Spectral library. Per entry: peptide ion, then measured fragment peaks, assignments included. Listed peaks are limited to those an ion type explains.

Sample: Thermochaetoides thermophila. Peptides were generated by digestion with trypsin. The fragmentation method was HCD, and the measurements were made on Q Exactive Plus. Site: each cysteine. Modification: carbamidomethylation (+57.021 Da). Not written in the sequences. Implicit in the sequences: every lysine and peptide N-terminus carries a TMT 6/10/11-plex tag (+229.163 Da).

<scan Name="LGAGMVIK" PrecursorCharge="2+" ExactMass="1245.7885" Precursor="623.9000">
<moz>230.170 315.259 343.253 376.275 400.274 443.317 471.312 489.359 528.334 588.427 614.896 659.374 719.468 730.449 758.442 776.490 847.527 871.527 904.548</moz>
<h>100.00 28.48 45.48 68.63 22.98 10.21 27.25 41.22 19.74 25.51 11.89 44.79 11.69 8.60 50.93 38.42 15.87 32.92 77.20</h>
<label>"tag ion" "a1" "b1" "y1" "b2" "a3" "b3" "y2" "b4" "y3" "parent-18^2" "b5" "y4" "a6" "b6" "y5" "y6" "b7" "y7"</label>
</scan>
Posterior probability: 99%

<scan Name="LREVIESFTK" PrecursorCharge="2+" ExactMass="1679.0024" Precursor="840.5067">
<moz>120.080 230.169 315.258 343.253 376.275 477.321 711.424 831.496 831.996 969.588 1052.616 1203.687</moz>
<h>17.45 100.00 7.54 12.72 63.89 13.83 9.83 37.15 92.54 7.11 7.66 8.28</h>
<label>"imm F" "tag ion" "a1" "b1" "y1" "y2" "y4" "parent-18^2" "parent-17^2" "b6" "y7" "b8"</label>
</scan>
Posterior probability: 95%

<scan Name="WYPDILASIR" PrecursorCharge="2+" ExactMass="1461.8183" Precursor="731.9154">
<moz>112.086 136.075 158.092 159.091 173.128 175.119 201.123 213.086 230.169 271.176 288.202 326.170 358.206 375.234 388.253 416.248 429.244 439.254 446.271 551.318 559.357 579.311 597.323 672.439 722.910 770.438 791.391 867.494 876.483 884.518 904.474 1017.560 1030.549 1047.582 1088.594 1157.613 1175.630 1270.696</moz>
<h>2.07 6.43 5.76 3.04 5.28 45.75 5.03 5.91 82.72 8.91 4.18 6.94 10.24 6.69 25.79 68.40 5.01 2.67 5.48 20.28 5.60 57.62 3.10 97.05 10.59 4.78 76.33 5.53 3.25 100.00 50.21 22.00 4.22 76.19 15.14 13.42 17.13 5.05</h>
<label>"imm R-17" "imm Y" "y1-17" "imm W" "internal SI-28" "y1" "internal SI" "internal PD" "tag ion" "y2-17" "y2" "internal PDI" "y3-17" "y3" "a1" "b1" "y4-17" "internal PDIL" "y4" "a2" "y5" "b2" "internal PDILAS" "y6" "parent-18^2" "y7-17" "b4" "y8-17" "a5" "y8" "b5" "b6" "y9-17" "y9" "b7" "b8-18" "b8" "b9-18"</label>
</scan>
Posterior probability: 99%

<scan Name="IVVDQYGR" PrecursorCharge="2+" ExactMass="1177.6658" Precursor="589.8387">
<moz>112.087 136.075 158.092 175.119 215.113 230.170 232.140 315.258 343.253 378.176 414.327 442.322 505.250 506.235 523.261 541.390 638.288 656.417 737.354 756.478 784.476 836.425 919.544 947.539</moz>
<h>8.16 41.73 13.62 35.21 11.39 100.00 4.02 25.14 40.44 8.55 4.17 31.29 8.59 5.03 89.72 20.43 7.78 95.61 15.61 5.76 40.87 59.42 4.45 11.35</h>
<label>"imm R-17" "imm Y" "y1-17" "y1" "y2-17" "tag ion" "y2" "a1" "b1" "y3-17" "a2" "b2" "y4-18" "y4-17" "y4" "b3" "y5" "b4" "y6" "a5" "b5" "y7" "a6" "b6"</label>
</scan>
Posterior probability: 99%

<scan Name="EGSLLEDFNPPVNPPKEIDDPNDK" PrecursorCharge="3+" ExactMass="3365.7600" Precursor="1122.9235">
<moz>120.080 230.170 294.179 359.211 376.274 408.223 503.266 505.272 598.337 605.351 616.349 702.396 729.432 814.949 817.426 858.473 863.472 909.519 920.500 973.502 1058.579 1067.077 1117.249 1120.564 1217.598 1234.608 1275.676 1333.188 1641.821</moz>
<h>6.72 40.12 12.32 6.66 41.71 21.78 9.81 6.44 6.43 7.19 19.73 100.00 19.47 15.27 17.38 10.95 76.76 10.97 13.66 58.62 7.88 42.93 31.87 15.86 10.35 69.25 11.17 14.41 11.83</h>
<label>"imm F" "tag ion" "internal PPV" "b1" "y1" "internal NPPV" "b3" "internal PPVNP" "b4-18" "y3" "b4" "y4" "b5" "y10^2" "y5" "b6" "y11^2" "internal PPKEID" "y12^2" "b7" "y15-17^2" "y15^2" "parent-17^3" "b8" "b9-17" "b9" "b19^2" "b20^2" "b13"</label>
</scan>
Posterior probability: 99%

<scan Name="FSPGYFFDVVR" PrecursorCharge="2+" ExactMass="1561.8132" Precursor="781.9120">
<moz>112.087 120.080 136.075 158.092 171.149 175.118 199.144 215.102 230.169 257.160 263.102 274.187 318.145 349.243 373.255 377.237 410.170 436.274 446.258 464.269 488.282 573.232 612.283 618.343 635.348 727.307 772.908 900.481 928.476 945.481 1002.504 1047.546 1075.541 1082.529 1099.554 1168.572 1186.585 1190.569 1289.636 1388.693</moz>
<h>2.84 30.31 12.32 5.76 3.50 68.40 3.91 3.23 79.25 12.73 5.41 9.33 2.85 25.41 87.85 57.99 15.30 17.19 5.12 62.32 8.00 3.21 3.04 15.91 7.06 13.63 12.75 5.56 34.35 7.56 16.33 2.94 8.95 3.63 90.03 3.33 72.56 100.00 17.25 11.54</h>
<label>"imm R-17" "imm F" "imm Y" "y1-17" "internal VV-28" "y1" "internal VV" "internal DV" "tag ion" "y2-17" "internal FD" "y2" "internal PGY" "a1" "y3" "b1" "internal FFD" "a2" "b2-18" "b2" "y4" "internal YFFD" "internal PGYFF" "b4" "y5" "internal PGYFFD" "parent-18^2" "a6" "b6" "y7" "y8" "a7" "b7" "y9-17" "y9" "y10-18" "y10" "b8" "b9" "b10"</label>
</scan>
Posterior probability: 99%